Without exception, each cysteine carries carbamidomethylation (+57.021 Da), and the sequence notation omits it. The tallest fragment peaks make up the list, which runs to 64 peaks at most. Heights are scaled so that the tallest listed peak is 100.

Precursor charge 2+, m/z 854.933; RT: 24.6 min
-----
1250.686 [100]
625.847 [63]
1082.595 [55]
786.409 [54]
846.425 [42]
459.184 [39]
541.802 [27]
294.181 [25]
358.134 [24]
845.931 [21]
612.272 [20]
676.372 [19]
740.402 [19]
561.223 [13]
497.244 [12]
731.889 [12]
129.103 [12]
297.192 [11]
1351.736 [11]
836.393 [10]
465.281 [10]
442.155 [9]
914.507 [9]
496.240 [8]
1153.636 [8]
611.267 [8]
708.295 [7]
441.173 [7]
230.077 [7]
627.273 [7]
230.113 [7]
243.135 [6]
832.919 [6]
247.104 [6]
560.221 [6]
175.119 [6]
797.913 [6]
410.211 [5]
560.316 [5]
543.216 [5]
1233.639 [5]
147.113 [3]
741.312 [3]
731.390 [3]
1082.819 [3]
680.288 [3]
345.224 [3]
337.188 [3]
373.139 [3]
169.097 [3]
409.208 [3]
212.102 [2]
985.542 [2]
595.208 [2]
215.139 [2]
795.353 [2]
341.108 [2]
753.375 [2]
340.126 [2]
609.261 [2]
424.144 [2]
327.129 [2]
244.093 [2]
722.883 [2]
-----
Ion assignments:
- 169.097: int. PA
- 175.119: y1
- 212.102: int. QT-H2O
- 230.077: b2
- 230.113: int. QT
- 244.093: int. DQ
- 297.192: int. PAK
- 337.188: int. PAPA
- 340.126: b3-H2O
- 341.108: b3-NH3
- 345.224: y3
- 358.134: b3
- 441.173: b4-H2O
- 442.155: b4-NH3
- 459.184: b4
- 465.281: int. PAPAK
- 541.802: y10²⁺
- 560.316: y5
- 609.261: b6-H2O
- 625.847: y12²⁺
- 627.273: b6
- 676.372: y13²⁺
- 731.390: y14-H2O²⁺
- 731.889: y14-NH3²⁺
- 740.402: y14²⁺
- 786.409: y7
- 797.913: y15²⁺
- 845.931: parent-H2O²⁺
- 846.425: parent-NH3²⁺
- 914.507: y8
- 985.542: y9
- 1082.595: y10
- 1153.636: y11
- 1250.686: y12
- 1351.736: y13
Candidates:
1. NDQTPAPAKPESQGLR (confidence 99%)
Mods: none | Calculated monoisotopic mass: 1707.8540 Da | Share of listed intensity explained: 76% | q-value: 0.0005 | Precursor neutral mass: 1707.851 Da

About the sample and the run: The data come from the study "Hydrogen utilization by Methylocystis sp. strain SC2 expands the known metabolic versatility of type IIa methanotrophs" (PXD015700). Species: Methylocystis hydrogenophila. Enzyme used for proteolysis: trypsin. Analysis was carried out on Q Exactive.